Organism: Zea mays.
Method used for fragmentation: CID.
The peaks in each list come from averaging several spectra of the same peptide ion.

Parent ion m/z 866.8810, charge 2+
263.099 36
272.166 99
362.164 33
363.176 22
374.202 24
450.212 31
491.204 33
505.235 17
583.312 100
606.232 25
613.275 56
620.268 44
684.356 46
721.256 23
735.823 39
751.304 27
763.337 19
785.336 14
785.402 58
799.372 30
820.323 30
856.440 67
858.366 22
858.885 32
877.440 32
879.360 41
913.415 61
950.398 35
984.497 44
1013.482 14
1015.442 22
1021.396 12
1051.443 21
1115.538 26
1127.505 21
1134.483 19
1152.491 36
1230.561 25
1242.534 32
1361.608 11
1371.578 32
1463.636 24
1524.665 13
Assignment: N(+0.98)FVEDDVNSVYSSEK (very high, 99%)
Modified residues: deamidation on N1
Monoisotopic mass: 1731.7475 Da
Explained intensity: 34%
Bonds covered: 10 of 14
Order not fixed by the main ion series: N1-F2, S12-K15
Peak assignments: y4 = 450.212; y5 = 613.275; y7 = 799.372; y8 = 913.415; y10 = 1127.505; y11 = 1242.534; y12 = 1371.578; y13^2 = 735.823; b2 = 263.099; b3 = 362.164; b4 = 491.204; b5 = 606.232; b6 = 721.256; b7 = 820.323; b9 = 1021.396